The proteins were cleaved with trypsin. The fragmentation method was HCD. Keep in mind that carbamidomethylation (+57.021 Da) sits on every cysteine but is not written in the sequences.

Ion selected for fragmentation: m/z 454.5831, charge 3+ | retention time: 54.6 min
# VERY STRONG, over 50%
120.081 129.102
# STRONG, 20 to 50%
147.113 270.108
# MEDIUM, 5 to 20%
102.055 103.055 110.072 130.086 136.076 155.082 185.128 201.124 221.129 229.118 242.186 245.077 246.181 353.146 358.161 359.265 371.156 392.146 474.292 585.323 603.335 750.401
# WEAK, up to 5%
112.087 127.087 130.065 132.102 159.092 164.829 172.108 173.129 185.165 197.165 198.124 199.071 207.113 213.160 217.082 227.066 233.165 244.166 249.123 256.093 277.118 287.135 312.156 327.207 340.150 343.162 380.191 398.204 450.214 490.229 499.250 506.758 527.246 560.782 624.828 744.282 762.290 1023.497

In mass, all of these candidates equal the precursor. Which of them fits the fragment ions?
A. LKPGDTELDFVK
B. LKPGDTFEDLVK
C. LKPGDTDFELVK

B, namely LKPGDTFEDLVK.

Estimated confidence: 99%
Peak assignments: 102.055 -> imm. E, 120.081 -> imm. F, 129.102 -> y1-H2O, 130.086 -> y1-NH3, 147.113 -> y1, 242.186 -> b2, 246.181 -> y2, 270.108 -> internal PGD, 340.150 -> internal EDL-H2O, 358.161 -> internal EDL, 359.265 -> y3, 371.156 -> internal PGDT, 392.146 -> internal FED, 398.204 -> internal KPGD, 474.292 -> y4, 560.782 -> y10(2+), 585.323 -> y5-H2O, 603.335 -> y5, 624.828 -> y11(2+), 750.401 -> y6, 1023.497 -> y9